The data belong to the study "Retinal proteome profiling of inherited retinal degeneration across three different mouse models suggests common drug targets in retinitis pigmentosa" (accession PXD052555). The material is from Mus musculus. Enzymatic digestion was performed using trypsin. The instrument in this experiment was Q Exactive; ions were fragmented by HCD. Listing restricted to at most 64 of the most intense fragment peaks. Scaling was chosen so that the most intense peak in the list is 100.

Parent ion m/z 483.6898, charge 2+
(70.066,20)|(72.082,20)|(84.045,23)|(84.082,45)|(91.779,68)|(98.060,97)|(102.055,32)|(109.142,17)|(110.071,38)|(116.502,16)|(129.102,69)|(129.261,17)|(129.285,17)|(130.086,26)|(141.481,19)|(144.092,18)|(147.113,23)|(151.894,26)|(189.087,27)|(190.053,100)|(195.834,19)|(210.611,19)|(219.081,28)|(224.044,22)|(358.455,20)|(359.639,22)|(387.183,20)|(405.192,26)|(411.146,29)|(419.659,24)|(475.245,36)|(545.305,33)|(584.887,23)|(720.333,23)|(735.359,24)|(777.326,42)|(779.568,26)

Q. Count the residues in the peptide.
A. 7 residues.

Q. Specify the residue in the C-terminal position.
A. Lysine, symbol K.

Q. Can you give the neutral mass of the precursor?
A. 965.365 Da, where the mass equals 2 times (m/z − 1.00728).

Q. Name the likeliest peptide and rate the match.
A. (ac)-M(ox)DQEEEK, probability 98%

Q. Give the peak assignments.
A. [(147.113, "y1+ +K"), (405.192, "y3+ +EE"), (777.326, "y6+ +DQE"), (190.053, "b1+ +(ac)-M(ox)"), (129.102, "y1-H2O+"), (130.086, "y1-NH3+"), (387.183, "y3-H2O+"), (84.045, "Imm-E-H2O"), (84.082, "Imm-K-NH3"), (102.055, "Imm-E")]

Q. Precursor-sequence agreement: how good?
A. m/z (calc) = 483.6897; error = +0.3 ppm.

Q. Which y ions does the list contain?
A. y1, y3 and y6.